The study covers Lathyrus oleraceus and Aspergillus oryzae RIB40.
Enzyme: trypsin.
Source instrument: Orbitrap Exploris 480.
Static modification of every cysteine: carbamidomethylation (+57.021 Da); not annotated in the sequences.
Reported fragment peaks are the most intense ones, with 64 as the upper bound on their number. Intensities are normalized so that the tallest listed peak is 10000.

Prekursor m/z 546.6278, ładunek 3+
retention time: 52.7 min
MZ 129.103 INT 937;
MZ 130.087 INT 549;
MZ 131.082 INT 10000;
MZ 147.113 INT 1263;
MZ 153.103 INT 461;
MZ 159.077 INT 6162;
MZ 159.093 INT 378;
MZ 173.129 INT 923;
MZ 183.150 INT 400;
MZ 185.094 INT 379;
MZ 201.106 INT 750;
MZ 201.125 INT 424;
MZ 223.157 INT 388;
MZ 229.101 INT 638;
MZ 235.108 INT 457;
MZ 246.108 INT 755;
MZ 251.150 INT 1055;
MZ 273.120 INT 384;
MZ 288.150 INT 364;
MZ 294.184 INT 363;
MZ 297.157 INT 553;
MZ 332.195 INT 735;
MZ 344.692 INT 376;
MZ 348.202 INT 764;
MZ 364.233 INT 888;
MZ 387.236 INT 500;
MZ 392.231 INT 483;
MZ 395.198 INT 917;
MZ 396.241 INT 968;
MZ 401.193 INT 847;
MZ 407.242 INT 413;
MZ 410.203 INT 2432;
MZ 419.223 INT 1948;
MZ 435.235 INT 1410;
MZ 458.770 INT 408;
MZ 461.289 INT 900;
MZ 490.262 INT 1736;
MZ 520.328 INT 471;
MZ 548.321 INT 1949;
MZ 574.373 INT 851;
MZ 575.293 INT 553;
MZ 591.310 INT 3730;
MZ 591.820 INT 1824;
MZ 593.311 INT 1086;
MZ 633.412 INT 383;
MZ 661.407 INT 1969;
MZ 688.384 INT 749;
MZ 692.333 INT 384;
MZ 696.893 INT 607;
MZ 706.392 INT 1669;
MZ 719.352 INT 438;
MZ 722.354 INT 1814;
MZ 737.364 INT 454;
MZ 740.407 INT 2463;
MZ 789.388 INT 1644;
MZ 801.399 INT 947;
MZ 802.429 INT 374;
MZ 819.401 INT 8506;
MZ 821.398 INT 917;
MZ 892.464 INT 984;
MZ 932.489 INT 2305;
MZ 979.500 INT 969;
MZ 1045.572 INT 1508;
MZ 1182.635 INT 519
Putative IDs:
1) SASPIHLLPMTASGQK (confidence 0.99)
Calculated monoisotopic mass: 1636.8607 Da; Precursor mass error: +0.5 ppm; Intensity explained: 79%; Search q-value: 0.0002; Protein: DNA, SC005 (AO090005000897, Q2URB2); Species: Aspergillus oryzae
Peaks accounted for: y1-18 129.103, y1-17 130.087, a2 131.082, y1 147.113, b2 159.077, int(SP) 185.094, int(PM-28) 201.106, int(IH-28) 223.157, int(PM) 229.101, b3 246.108, int(IH) 251.150, int(SGQ) 273.120, b6-18^2 288.150, b6^2 297.157, y3 332.195, b7-18^2 344.692, int(PIH) 348.202, int(IHL) 364.233, y8-18^2 401.193, y8^2 410.203, y4 419.223, int(SPIH) 435.235, b9^2 458.770, int(PIHL) 461.289, y5 490.262, int(PIHLL) 574.373, b6-18 575.293, y6 591.310, y11^2 591.820, b6 593.311, b7-18 688.384, y13^2 696.893, b7 706.392, y7 722.354, y14^2 740.407, y8-18 801.399, y8 819.401, y9 932.489, y10 1045.572, y11 1182.635